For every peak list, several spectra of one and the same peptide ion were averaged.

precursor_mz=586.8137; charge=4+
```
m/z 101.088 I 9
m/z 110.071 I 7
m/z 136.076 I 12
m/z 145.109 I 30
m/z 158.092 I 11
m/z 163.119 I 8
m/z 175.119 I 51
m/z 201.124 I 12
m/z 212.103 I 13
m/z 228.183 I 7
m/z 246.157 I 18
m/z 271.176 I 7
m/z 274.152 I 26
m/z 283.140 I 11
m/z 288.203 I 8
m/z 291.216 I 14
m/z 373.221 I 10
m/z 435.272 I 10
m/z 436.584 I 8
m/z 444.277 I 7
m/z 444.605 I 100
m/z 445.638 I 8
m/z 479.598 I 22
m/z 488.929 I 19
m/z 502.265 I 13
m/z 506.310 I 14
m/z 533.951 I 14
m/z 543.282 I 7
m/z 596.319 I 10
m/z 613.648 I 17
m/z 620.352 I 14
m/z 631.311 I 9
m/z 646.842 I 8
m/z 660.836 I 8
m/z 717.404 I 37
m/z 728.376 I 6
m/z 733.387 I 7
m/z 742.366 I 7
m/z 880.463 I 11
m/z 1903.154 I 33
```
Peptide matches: {"(+144.10)-EVEEC(+57.02)K(+144.10)K(+144.10)EYPNAFIR": "99%"}
PTMs: an iTRAQ 4-plex tag on the N-terminus, carbamidomethylation on C5, an iTRAQ 4-plex tag on K6 and an iTRAQ 4-plex tag on K7 | Monoisotopic mass: 2343.2258 Da | Explained intensity: 54% | Cleavages seen: 11 of 14 | Order not shown by the fragments: C5-E8
Peak annotations:
ion	m/z
y(1)	175.12
y(2)	288.20
y(3)	435.27
y(4)	506.31
y(5)	620.35
y(6)	717.40
y(7)	880.46
b(1)	274.15
b(2)	373.22
b(3)	502.27
b(4)	631.31
b(8)(3+)	488.93
b(9)(3+)	543.28
b(11)(3+)	613.65
y(1)-17	158.09
y(2)-17	271.18
a(1)	246.16
internal PN	212.10
internal PNA	283.14
immonium Y	136.08
tag ion	145.11

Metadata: Taxonomy: Arabidopsis thaliana. These are HCD spectra.